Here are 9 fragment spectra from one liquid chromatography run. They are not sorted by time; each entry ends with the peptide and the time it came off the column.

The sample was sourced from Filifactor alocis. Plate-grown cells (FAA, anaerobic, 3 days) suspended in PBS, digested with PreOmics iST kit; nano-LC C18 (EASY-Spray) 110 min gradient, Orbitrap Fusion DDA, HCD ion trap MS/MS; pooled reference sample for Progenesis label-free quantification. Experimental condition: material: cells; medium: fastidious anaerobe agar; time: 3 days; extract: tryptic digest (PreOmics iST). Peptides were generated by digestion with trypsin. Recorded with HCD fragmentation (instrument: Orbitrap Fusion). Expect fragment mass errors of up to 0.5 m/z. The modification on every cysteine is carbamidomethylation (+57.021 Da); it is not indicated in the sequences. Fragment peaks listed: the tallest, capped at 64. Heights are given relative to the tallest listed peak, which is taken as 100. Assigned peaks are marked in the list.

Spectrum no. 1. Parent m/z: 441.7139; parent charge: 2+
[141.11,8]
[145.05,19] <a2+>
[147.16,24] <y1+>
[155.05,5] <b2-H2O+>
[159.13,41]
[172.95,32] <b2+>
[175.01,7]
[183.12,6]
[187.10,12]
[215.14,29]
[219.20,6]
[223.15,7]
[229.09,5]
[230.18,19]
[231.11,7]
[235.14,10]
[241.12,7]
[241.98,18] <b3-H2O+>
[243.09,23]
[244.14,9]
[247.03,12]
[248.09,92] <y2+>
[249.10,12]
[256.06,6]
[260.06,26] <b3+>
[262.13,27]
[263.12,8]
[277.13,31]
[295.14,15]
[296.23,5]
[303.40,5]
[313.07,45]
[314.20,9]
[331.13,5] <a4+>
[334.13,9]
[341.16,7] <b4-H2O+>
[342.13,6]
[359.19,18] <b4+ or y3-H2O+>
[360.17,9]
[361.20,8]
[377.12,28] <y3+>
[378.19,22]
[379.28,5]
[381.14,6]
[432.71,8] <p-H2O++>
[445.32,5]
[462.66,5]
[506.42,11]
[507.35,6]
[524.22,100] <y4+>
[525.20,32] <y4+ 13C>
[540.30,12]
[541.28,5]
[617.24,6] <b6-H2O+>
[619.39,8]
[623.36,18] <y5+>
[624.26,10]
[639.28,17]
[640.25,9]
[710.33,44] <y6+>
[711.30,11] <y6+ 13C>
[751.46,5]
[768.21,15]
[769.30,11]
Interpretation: GDSVFETK (confidence 0.99)
RT: 34.1 min

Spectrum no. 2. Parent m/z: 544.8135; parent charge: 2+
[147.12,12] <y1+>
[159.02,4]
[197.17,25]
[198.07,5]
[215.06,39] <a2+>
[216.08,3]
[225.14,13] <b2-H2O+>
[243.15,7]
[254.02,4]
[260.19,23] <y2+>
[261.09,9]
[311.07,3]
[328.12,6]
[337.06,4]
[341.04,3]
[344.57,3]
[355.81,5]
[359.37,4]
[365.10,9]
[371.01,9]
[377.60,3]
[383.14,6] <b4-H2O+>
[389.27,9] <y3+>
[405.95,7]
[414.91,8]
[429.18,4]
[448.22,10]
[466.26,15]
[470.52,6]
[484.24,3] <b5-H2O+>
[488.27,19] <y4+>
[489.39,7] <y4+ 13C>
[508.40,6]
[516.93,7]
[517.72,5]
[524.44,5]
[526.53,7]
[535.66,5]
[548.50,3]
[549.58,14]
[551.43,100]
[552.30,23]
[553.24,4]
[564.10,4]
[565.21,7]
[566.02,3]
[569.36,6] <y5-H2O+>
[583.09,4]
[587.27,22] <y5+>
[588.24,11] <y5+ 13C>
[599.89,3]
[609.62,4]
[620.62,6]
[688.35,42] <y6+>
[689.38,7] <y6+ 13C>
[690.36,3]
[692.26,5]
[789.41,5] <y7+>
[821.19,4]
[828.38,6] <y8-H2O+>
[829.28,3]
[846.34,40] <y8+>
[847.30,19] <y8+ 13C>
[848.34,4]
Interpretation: ELGTTVVEIK (confidence 0.99)
RT: 56.9 min

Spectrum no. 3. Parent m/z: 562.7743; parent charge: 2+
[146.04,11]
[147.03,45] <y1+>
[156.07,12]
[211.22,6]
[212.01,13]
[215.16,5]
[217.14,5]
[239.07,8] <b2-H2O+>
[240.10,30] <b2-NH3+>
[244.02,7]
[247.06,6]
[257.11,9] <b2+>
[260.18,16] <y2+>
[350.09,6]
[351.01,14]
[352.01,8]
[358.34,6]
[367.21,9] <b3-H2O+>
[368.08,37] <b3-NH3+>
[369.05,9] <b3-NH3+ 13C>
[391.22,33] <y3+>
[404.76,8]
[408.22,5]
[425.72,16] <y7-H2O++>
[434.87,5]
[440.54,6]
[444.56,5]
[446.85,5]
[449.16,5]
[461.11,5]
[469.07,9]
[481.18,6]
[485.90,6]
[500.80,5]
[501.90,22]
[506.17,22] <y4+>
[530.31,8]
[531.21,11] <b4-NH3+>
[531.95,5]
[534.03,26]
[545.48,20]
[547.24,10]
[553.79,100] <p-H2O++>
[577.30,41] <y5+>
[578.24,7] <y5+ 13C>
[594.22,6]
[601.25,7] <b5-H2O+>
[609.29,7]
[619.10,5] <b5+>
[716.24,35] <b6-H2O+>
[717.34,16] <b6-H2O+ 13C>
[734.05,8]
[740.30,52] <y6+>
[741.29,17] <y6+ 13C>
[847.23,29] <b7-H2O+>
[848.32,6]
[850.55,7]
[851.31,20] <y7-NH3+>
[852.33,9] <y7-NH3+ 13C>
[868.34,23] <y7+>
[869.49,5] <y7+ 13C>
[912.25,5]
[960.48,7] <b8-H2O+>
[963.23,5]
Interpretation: QQQYADMIK (confidence 0.99)
RT: 44.0 min

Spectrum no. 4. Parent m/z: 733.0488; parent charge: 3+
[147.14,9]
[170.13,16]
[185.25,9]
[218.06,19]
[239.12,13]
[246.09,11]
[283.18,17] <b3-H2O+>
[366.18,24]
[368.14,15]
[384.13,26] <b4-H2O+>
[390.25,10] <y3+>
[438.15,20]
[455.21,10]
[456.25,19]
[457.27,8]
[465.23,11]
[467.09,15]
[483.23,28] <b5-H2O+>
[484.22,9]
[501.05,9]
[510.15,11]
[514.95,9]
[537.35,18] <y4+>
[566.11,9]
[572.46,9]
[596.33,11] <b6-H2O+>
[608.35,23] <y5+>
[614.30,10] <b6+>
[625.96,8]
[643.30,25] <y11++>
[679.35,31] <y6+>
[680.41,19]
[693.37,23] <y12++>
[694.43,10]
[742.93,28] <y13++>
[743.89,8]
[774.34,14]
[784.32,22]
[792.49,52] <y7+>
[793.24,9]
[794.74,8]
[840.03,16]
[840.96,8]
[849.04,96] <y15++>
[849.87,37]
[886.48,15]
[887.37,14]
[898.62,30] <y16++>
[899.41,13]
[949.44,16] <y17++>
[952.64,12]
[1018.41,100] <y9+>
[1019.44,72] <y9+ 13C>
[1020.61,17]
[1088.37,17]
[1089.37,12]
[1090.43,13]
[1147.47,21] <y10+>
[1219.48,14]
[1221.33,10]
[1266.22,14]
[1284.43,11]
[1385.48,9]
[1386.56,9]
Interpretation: EGNTVIVVTHEPEIAAFTNR (confidence 0.99)
RT: 71.7 min

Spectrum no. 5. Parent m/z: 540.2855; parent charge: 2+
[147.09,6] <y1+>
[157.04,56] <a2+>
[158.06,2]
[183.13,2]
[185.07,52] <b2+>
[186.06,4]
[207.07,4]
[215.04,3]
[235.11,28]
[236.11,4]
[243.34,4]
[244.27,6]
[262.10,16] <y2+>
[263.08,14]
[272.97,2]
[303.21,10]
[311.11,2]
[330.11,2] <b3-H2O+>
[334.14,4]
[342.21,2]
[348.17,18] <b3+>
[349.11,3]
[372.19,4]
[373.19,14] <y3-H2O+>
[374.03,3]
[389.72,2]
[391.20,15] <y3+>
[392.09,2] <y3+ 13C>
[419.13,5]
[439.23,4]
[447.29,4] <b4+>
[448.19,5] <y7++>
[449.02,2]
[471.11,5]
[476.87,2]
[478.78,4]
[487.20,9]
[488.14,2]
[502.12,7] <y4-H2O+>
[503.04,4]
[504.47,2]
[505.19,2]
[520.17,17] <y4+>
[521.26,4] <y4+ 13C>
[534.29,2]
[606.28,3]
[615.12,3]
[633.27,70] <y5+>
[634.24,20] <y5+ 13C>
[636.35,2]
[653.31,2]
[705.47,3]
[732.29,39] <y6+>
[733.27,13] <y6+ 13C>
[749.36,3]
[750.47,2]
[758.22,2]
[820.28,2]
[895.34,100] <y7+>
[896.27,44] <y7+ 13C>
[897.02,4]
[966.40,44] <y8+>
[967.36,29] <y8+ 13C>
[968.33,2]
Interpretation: IAYVLEEDK (confidence 0.99)
RT: 51.9 min

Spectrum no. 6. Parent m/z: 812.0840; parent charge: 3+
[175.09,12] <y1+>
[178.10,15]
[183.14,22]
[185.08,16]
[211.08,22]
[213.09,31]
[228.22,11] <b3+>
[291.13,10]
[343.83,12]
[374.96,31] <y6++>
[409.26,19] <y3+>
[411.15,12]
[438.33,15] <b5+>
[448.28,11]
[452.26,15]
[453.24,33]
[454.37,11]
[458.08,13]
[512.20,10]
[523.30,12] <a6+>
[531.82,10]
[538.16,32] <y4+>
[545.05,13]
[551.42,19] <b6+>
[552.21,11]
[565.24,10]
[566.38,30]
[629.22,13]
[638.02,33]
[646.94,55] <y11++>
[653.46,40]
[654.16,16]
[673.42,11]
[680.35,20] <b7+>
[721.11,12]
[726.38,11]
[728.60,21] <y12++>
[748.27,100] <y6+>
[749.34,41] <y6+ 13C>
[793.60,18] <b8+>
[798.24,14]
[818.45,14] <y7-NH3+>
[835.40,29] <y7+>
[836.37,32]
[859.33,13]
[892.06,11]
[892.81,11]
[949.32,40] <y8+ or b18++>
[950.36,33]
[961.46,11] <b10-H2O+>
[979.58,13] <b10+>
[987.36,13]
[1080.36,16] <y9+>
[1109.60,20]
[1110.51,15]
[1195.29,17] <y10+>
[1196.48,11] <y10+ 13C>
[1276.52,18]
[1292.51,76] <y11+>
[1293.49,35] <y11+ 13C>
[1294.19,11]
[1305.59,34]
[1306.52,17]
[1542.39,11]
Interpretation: AGVPLIEIVSYPDMNSPIEAYR (confidence 0.99)
RT: 102.1 min

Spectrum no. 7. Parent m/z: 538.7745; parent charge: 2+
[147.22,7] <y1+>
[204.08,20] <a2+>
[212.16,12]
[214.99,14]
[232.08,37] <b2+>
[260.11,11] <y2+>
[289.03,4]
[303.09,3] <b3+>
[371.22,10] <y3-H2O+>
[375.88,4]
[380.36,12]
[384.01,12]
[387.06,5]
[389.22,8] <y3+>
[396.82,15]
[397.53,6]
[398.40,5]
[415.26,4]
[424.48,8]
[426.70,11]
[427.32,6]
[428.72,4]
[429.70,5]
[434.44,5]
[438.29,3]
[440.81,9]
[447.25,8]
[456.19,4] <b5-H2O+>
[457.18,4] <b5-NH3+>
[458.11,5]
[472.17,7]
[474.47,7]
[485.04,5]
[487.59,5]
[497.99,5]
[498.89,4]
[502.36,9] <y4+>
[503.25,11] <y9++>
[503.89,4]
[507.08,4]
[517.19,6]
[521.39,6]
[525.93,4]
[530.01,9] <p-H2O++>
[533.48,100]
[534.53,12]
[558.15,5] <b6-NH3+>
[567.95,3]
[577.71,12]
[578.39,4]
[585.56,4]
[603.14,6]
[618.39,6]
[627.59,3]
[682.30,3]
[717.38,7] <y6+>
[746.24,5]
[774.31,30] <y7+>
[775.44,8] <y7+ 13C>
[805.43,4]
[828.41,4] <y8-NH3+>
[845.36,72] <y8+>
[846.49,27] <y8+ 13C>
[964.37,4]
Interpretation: ACAGNTLELK (confidence 0.99)
RT: 38.1 min

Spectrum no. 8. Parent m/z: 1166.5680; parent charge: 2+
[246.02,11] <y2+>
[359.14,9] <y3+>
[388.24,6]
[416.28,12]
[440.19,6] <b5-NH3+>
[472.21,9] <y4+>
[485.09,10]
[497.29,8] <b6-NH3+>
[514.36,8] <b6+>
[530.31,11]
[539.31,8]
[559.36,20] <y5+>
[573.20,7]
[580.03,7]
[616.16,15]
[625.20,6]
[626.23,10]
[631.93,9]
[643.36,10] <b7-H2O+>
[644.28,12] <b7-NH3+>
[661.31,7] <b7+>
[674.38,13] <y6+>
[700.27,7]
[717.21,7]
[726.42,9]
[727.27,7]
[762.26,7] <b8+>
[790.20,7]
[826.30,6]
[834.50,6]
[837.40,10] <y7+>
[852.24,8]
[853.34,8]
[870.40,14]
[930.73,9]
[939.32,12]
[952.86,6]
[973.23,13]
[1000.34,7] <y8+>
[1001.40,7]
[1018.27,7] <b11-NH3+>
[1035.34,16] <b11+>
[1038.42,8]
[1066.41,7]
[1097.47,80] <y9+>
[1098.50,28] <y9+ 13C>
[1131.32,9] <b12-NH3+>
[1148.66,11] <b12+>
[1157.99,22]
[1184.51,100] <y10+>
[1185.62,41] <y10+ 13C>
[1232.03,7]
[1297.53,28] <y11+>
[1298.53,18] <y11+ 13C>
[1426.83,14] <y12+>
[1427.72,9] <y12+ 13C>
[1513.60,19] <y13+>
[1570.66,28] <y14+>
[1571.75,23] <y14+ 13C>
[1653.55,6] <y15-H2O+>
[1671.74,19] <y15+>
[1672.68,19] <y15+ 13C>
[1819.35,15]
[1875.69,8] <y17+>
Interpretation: LDGGNGFTGSEISPYYDSLLVK (confidence 0.99)
RT: 90.5 min

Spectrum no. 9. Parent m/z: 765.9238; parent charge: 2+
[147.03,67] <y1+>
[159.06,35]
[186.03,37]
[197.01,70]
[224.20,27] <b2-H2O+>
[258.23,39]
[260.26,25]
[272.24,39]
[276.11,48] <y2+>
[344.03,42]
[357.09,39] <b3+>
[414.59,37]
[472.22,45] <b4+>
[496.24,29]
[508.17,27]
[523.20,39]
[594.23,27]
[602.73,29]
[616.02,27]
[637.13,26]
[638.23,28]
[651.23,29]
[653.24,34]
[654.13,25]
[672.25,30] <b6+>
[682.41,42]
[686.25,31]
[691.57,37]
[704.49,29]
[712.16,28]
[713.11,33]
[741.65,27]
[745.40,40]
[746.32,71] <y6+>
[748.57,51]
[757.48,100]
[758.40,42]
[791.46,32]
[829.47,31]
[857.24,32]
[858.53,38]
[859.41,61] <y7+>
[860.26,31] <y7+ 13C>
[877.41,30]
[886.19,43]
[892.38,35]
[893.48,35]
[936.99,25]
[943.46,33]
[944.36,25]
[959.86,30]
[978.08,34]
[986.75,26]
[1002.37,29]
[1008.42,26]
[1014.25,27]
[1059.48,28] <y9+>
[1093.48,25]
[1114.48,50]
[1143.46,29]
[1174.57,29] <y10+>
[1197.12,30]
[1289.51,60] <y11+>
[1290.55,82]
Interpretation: KIDDSILTQQLEK (confidence 0.99)
RT: 60.5 min